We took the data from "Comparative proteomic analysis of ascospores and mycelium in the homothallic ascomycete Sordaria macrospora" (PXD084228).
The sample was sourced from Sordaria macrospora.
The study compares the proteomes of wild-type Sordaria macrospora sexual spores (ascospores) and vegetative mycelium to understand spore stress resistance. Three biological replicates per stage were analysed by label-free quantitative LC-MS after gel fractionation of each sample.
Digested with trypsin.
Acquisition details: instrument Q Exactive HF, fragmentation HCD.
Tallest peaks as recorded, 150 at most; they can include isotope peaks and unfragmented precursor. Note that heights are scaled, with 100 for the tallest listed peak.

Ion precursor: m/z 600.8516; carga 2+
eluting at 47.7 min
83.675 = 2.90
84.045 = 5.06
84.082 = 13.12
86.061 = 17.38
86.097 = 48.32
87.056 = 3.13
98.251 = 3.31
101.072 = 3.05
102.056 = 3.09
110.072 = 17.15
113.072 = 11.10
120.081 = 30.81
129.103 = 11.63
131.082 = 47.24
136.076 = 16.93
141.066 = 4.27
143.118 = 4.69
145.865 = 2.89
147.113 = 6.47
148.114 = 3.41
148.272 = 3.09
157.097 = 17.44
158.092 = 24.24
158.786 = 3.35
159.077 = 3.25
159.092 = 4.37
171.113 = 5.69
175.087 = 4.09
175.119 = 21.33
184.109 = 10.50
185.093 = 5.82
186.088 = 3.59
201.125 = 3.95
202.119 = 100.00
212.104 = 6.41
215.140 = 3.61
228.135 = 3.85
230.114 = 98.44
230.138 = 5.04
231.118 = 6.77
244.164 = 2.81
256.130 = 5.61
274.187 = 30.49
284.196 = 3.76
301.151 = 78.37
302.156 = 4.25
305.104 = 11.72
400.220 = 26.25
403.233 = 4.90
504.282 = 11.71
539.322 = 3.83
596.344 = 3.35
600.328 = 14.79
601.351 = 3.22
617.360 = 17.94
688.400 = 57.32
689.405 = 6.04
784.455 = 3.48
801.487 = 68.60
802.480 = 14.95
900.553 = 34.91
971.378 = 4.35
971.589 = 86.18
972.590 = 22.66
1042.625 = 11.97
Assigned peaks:
- 175.119: y1
- 274.187: y2
- 403.233: y3
- 504.282: y4
- 617.360: y5
- 688.400: y6
- 801.487: y7
- 900.553: y8
- 971.589: y9
- 1042.625: y10
- 159.077: b1
- 230.114: b2
- 301.151: b3
- 400.220: b4
- 158.092: y1-NH3
- 784.455: y7-NH3
- 212.104: b2-H2O
- 131.082: a1
- 202.119: a2
- 143.118: int. AV-CO
- 171.113: int. AV
- 215.140: int. LT
- 284.196: int. AVL
- 84.045: imm E-H2O
- 86.097: imm L/I
- 102.056: imm E
- 231.118: b2 iso1
- 302.156: b3 iso1
- 689.405: y6 iso1
- 972.590: y9 iso1
Rank 1: (cam)-TAAVLALTEVR
Conf.: strong
Chemical formula: C52H93N15O17
Precursor error: +1.0 ppm
Intensity explained: 75%
Backbone bonds with an ion: 10 of 10
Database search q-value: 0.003
Protein match: 60S ribosomal protein L8 (SMACR_03419, A0A8S8ZCL8)
Location: 197-207
Species: Sordaria macrospora